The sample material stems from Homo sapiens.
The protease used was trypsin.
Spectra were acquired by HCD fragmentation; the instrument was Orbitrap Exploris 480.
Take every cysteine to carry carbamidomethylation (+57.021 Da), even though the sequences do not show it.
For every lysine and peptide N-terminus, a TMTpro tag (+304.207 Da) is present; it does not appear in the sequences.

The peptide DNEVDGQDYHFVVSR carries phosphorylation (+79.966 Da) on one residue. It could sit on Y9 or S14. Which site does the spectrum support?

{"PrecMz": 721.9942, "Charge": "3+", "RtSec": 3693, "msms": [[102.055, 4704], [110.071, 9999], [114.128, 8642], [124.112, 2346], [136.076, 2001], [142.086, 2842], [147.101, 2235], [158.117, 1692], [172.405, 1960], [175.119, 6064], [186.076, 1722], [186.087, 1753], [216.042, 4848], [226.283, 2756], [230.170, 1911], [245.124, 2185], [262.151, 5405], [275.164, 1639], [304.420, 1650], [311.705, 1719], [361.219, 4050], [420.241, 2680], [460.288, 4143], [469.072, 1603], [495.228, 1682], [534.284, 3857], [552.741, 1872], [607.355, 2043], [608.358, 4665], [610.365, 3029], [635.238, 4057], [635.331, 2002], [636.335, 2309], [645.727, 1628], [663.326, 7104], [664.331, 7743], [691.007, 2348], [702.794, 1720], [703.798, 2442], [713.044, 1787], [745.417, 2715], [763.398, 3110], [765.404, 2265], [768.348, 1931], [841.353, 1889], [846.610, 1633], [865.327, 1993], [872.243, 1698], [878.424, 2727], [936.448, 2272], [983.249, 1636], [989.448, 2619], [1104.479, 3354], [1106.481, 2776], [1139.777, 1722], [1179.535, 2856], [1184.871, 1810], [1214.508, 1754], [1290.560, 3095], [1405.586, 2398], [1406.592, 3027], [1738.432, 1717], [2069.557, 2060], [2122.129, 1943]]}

The site is Y9: DNEVDGQDY[+79.9663]HFVVSR. Evidence: y2 at 262.151, y3 at 361.219 and y4 at 460.288. Fits Y9. Does not fit S14.

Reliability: 0.99
Interpreted peaks: 102.055 immonium E, 110.071 immonium H, 136.076 immonium Y, 175.119 y1, 216.042 immonium Y(ph), 245.124 y2-NH3, 262.151 y2, 361.219 y3, 420.241 b1, 460.288 y4, 534.284 b2, 607.355 y5, 635.331 a3, 663.326 b3